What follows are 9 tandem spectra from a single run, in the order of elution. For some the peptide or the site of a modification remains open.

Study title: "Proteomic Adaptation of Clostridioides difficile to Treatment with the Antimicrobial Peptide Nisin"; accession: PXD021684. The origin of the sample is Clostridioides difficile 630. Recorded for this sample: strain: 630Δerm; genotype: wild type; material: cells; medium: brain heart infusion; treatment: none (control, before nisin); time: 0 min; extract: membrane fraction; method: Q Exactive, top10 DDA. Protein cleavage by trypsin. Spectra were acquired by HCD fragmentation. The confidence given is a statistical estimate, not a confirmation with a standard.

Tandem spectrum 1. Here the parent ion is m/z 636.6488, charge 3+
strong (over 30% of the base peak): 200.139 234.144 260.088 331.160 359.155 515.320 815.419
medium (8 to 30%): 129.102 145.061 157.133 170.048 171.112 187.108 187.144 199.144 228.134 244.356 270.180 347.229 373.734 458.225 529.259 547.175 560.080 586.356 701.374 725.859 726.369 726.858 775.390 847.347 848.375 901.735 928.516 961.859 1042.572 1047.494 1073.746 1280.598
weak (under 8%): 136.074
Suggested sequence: SGDVVAVTGDGINDAPALSK with a sodium ion in place of a proton (+21.982 Da); the site is not settled
ID confidence: 0.90
Protein's organism: Clostridioides difficile
Peak identities: y1-H2O 129.102; b2 145.061; internal VA 171.112; internal VV 199.144; internal IN-CO 200.139; internal IN 228.134; y2 234.144; b3 260.088; internal VVA 270.180; a4 331.160; y3 347.229; b4 359.155; b5 458.225; y5 515.320; b6 529.259; y6 586.356; y7 701.374; y15 2+ 725.859; y16 2+ 775.390; y8 815.419; y9 928.516; y13 1280.598

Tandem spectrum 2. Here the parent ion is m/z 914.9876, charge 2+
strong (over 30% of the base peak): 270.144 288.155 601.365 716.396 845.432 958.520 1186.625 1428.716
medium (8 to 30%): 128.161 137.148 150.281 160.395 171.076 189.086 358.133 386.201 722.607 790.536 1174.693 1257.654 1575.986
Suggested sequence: TSVIGNADIIEN[Deamidated]NQLVK
ID confidence: 0.90
Not ruled out: TSVIGNADIIENN[Deamidated]QLVK [0.05]
Mods: deamidation on N12 | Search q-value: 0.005 | Protein's organism: Clostridioides difficile | Stretches of unproven order: T1-S2, G5-N6, D8-I9, N13-K17
Peak identities under the best match: b2-H2O 171.076; b2 189.086; b3-H2O 270.144; b3 288.155; internal N[Deamidated]NQ 358.133; y5 601.365; y6 716.396; y7 845.432; y8 958.520; y10 1186.625; y11 1257.654; y13 1428.716

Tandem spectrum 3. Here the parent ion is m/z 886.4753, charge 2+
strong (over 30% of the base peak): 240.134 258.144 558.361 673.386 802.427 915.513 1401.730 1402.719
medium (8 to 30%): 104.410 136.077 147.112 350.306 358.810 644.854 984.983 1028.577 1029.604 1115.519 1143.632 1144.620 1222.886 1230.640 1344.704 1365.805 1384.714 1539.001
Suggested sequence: ASVLGNSDIIEN[Deamidated]GQLIK
ID confidence: 0.99
Mods: deamidation on N12 | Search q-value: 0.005 | Protein's organism: Clostridioides difficile | Stretches of unproven order: A1-V3, D8-I9, G13-I16
Peak identities: y1 147.112; b3-H2O 240.134; b3 258.144; y5 558.361; y6 673.386; y7 802.427; y8 915.513; y10 1143.632; y11 1230.640; y12 1344.704; y13-NH3 1384.714; y13 1401.730

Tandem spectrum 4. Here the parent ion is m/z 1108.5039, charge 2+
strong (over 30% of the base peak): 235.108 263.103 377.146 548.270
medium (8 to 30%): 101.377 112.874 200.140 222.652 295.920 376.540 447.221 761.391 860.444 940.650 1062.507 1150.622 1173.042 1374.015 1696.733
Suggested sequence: DFNISGDYELSDVNVTN[Deamidated]GQK
ID confidence: 0.85
Mods: deamidation on N17 | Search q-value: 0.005 | Protein's organism: Clostridioides difficile | Stretches of unproven order: D1-F2, I4-L10, S11-D12, V13-V15, N17-K20
Peak identities: a2 235.108; b2 263.103; b3 377.146; y4 447.221; y5 548.270; y8 860.444; y10 1062.507

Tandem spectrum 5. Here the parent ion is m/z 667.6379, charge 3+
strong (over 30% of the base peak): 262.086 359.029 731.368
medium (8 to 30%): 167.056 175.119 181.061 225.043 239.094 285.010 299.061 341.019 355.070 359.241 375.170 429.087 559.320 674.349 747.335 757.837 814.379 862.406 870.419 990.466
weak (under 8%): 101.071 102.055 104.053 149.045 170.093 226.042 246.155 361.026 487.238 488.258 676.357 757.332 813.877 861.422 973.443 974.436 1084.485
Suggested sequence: NM[Oxidation]LLGSDLEQMGDAELAR with a sodium ion in place of a proton (+21.982 Da); the site is not settled
ID confidence: 0.90
Protein's organism: Clostridioides difficile
Peak identities: Q immonium 101.071; E immonium 102.055; M immonium 104.053; y1 175.119; y2 246.155; b2 262.086; y3 359.241; b3 375.170; b4 488.258; y5 559.320; y6 674.349; y7 731.368; b7 747.335; y14 2+ 757.332; y14 2+ M+1 757.837; y15 2+ 813.877; y8 862.406; y16 2+ 870.419; y9-NH3 973.443; y9 990.466

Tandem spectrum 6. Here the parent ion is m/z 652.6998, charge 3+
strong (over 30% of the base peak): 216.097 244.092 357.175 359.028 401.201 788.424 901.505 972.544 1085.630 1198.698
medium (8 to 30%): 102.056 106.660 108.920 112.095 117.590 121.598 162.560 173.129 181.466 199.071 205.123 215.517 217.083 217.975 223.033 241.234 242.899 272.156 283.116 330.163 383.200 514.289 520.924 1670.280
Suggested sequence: NELASEILIALGNKDNLK isolated at M+1
ID confidence: 0.90
Mods: none | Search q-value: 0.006 | Protein's organism: Clostridioides difficile | Stretches of unproven order: N1-E2, A4-L8, G12-K18
Peak identities: E immonium 102.056; internal SE-H2O 199.071; a2 216.097; internal SE 217.083; b2 244.092; internal SEI 330.163; b3 357.175; internal ELAS 401.201; y7 788.424; y8 901.505; y9 972.544; y10 1085.630

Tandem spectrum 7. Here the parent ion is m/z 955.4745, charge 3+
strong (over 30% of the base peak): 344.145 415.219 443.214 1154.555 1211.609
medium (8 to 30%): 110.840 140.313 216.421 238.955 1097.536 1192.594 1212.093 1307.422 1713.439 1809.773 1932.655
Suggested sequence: LDDVIDNLEDSSNKIDSSISTLNDIK isolated at M+1
ID confidence: 0.60
Peak identities: b3 344.145; a4 415.219; b4 443.214; y21 2+ 1154.555; y11 1192.594

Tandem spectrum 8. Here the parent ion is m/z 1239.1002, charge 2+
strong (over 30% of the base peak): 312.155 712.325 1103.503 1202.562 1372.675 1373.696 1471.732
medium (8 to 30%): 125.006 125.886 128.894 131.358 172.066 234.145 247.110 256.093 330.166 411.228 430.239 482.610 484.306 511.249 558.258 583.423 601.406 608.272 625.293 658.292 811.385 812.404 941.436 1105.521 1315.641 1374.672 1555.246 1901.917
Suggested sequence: ESIVM[Oxidation]N[Deamidated]GSGLVGIVYEVSNNYSK isolated at M+1
ID confidence: 0.90
Mods: oxidation on M5 and deamidation on N6 | Protein's organism: Clostridioides difficile | Stretches of unproven order: E1-I3, V4-L10, Y15-E16, N20-Y21, S22-K23
Peak identities: y2 234.145; internal VM[Oxidation] 247.110; b3-H2O 312.155; b3 330.166; b4-H2O 411.228; y4 511.249; b5-H2O 558.258; y5-NH3 608.272; y5 625.293; y6 712.325; y7 811.385; y9 1103.503; y10 1202.562; y11 1315.641; y12 1372.675; b14 1373.696; y13 1471.732

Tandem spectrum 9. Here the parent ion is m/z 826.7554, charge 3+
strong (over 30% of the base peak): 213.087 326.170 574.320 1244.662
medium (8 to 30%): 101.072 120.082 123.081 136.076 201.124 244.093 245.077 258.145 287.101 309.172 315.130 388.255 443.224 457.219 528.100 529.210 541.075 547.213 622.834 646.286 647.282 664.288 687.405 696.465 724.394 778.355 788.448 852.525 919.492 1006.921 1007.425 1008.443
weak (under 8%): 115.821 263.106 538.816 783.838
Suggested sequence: ENYSAVVDELIPDLMTLGEIQK isolated at M+1
ID confidence: 0.90
Mods: none | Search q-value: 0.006 | Protein's organism: Clostridioides difficile | Stretches of unproven order: E1-N2, Y3-V6, V7-E9, P12-L14, G18-E19, I20-K22
Peak identities: Q immonium 101.072; Y immonium 136.076; internal PD 213.087; b2 244.093; internal DE 245.077; y2-NH3 258.145; internal IPD 326.170; y3 388.255; b5-H2O 547.213; y5 574.320; y11 2+ 622.834; b6-H2O 646.286; b6 664.288; y6 687.405; y7 788.448; y8 919.492; b9 1007.425; y11 1244.662